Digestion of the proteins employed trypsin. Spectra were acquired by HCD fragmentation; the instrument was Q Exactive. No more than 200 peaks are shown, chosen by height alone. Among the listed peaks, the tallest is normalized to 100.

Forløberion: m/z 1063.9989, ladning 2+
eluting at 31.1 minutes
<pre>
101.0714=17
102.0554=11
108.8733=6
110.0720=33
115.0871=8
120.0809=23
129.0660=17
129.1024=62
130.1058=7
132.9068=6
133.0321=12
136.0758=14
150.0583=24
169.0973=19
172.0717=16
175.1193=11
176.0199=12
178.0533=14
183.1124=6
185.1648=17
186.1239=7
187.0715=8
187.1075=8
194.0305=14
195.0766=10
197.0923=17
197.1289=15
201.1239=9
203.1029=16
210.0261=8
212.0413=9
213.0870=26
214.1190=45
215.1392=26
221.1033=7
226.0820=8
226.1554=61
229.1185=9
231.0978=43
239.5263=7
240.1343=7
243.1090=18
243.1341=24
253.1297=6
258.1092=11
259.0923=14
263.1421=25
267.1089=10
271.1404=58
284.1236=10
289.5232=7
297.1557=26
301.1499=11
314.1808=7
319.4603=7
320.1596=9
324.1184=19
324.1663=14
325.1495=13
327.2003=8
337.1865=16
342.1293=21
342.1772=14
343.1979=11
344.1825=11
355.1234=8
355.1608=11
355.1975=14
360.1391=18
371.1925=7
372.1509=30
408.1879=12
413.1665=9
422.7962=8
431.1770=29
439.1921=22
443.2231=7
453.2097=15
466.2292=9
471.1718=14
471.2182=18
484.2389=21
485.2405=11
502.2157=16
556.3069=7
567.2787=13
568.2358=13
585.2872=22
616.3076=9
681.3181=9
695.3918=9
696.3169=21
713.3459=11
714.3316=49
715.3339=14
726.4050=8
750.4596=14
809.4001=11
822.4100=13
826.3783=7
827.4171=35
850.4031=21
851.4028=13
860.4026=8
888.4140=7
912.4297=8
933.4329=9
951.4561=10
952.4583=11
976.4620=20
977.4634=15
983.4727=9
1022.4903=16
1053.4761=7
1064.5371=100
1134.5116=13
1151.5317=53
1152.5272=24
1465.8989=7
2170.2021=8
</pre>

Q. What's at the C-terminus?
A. Residue: methionine (M).

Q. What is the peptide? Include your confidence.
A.
1. VNGAEIEHTAEPKEETEIM [very strong, 99%]

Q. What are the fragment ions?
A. imm(E) = 102.0554, imm(H) = 110.0720, y1 = 150.0583, a2 = 186.1239, b2-NH3 = 197.0923, b2 = 214.1190, internal-NGA = 243.1090, b3-H2O = 253.1297, internal-GAE = 258.1092, y2 = 263.1421, b3 = 271.1404, a4 = 314.1808, b4-H2O = 324.1663, b4-NH3 = 325.1495, internal-EPK-H2O = 337.1865, internal-EET-H2O = 342.1293, b4 = 342.1772, internal-TEI = 344.1825, internal-EPK = 355.1975, internal-EET = 360.1391, internal-GAEI = 371.1925, internal-NGAE = 372.1509, internal-EHTA = 439.1921, a5 = 443.2231, b5-H2O = 453.2097, b5 = 471.2182, internal-EPKE = 484.2389, internal-EPKE M+1 = 485.2405, b6-NH3 = 567.2787, internal-PKEET = 585.2872, b7-NH3 = 696.3169, b7 = 713.3459, internal-PKEETE = 714.3316, internal-PKEETE M+1 = 715.3339, a8 = 822.4100, b8 = 850.4031, b8 M+1 = 851.4028, b9 = 951.4561, b9 M+1 = 952.4583, y8 = 976.4620, y8 M+1 = 977.4634, b10 = 1022.4903, b11-NH3 = 1134.5116, b11 = 1151.5317, b11 M+1 = 1152.5272

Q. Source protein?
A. VWFD domain-containing protein (A0A1I8H5S9), residues 1881 to 1899; it is shared, with other genes numbering 3.

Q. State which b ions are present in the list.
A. b2, b3, b4, b5, b7, b8, b9, b10 and b11.

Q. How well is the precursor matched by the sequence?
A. -0.2 ppm, based on a calculated m/z of 1063.9992.